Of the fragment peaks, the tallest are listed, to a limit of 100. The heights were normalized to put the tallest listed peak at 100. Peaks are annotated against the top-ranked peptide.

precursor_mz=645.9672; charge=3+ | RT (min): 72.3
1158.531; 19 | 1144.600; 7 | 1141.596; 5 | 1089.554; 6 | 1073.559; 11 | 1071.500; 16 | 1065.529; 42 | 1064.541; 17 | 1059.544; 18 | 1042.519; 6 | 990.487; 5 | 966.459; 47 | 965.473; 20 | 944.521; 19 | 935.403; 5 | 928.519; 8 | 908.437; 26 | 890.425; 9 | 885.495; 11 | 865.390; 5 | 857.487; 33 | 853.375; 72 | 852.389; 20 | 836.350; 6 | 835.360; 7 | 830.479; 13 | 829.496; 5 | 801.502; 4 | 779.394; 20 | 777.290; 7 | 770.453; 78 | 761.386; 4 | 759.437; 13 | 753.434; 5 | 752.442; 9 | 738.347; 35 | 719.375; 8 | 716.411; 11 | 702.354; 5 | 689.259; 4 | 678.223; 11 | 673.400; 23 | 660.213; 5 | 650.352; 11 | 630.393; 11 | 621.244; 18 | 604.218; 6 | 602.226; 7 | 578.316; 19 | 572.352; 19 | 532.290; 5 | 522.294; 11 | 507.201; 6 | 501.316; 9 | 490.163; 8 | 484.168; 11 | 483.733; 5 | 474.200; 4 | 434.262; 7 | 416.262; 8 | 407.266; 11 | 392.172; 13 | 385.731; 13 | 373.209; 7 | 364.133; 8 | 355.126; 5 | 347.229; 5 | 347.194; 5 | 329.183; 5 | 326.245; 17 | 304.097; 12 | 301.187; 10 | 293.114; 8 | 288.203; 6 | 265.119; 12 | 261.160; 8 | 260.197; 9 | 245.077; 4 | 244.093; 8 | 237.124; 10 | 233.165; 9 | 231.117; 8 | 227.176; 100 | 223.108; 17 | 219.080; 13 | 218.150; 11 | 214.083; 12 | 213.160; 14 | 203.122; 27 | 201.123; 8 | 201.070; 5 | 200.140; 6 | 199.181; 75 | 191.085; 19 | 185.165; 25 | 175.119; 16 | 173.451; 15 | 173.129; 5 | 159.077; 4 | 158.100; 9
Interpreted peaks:
| m/z | ion |
|---|---|
| 175.12 | y1+ |
| 288.20 | y2+ |
| 501.32 | y4+ |
| 572.35 | y5+ |
| 673.40 | y6+ |
| 770.45 | y7+ |
| 385.73 | y7++ |
| 857.49 | y8+ |
| 928.52 | y9+ |
| 304.10 | b3+ |
| 490.16 | b5+ |
| 678.22 | b7+ |
| 777.29 | b8+ |
| 752.44 | y7-H2O+ |
| 1141.60 | y12-H2O+ |
| 660.21 | b7-H2O+ |
ID: MGDADGMVSGSASPTANVLR (confidence 0.99)
Precursor mass error: -1.5 ppm
Share of listed intensity explained: 18%
Bonds covered: 12 of 19
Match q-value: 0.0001
Protein match: Phosphate acetyltransferase (pta, D5RD20)
Protein positions: 116-135
Protein's organism: Fusobacterium nucleatum
Order not shown by the fragments: M1-D3, A4-D5, G6-M7, S9-S11, N17-V18
Likely interfering peptide: MSYEEQDFIK/2 at m/z 645.29, with b2+ 219.08, y2+ 260.20, y3+ 407.27, y4+ 522.29, y5+ 650.35, y6+ 779.39, y7+ 908.44, y8+ 1071.50, y9+ 1158.53

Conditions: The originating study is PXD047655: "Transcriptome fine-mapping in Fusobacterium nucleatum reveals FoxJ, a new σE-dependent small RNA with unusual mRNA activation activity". The sample derives from Fusobacterium nucleatum subsp. nucleatum ATCC 23726. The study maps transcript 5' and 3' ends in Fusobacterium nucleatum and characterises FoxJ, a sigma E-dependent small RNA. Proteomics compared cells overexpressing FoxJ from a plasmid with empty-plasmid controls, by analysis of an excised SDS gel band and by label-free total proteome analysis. Sample details: strain: ATCC 23726; material: cells; genome: NZ_CP028109.1. Proteins were digested with trypsin. The peptide ions were fragmented by HCD; the mass spectrometer was Orbitrap Fusion.